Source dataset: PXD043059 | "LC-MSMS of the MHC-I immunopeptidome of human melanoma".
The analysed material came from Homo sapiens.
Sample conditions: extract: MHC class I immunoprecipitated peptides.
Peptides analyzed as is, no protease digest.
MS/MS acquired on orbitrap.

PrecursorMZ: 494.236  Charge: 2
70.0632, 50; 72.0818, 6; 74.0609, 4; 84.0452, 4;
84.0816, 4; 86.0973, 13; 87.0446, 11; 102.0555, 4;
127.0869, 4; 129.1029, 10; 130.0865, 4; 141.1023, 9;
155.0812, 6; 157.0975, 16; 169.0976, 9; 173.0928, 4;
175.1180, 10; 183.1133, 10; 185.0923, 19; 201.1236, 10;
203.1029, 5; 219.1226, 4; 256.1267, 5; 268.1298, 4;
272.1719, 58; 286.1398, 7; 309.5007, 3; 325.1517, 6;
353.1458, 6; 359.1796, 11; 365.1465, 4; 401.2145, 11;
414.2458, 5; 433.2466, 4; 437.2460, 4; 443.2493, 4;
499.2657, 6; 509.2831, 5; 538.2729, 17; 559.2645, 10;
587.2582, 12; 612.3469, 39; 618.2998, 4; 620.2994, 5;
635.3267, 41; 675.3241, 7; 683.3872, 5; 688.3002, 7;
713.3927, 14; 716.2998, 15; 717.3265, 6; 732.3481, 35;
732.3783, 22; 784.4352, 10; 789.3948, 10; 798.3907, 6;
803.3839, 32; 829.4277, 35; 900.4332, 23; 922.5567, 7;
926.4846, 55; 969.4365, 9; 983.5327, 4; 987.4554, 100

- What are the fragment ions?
  175.1180 (y1); 272.1719 (y2); 401.2145 (y3); 538.2729 (y4); 635.3267 (y5); 732.3783 (y6); 789.3948 (y7); 353.1458 (b4); 587.2582 (b6); 716.2998 (b7); 618.2998 (y5-NH3); 84.0452 (a1); 325.1517 (a4); 559.2645 (a6); 688.3002 (a7); 70.0632 (imm. P); 102.0555 (imm. E)

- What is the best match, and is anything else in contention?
  (pyro)-QSGPPHEPR, confident, 99%

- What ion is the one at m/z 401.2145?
  The peak at m/z 401.2145 belongs to y3, i.e. the last 3 residues (EPR), charge 1+.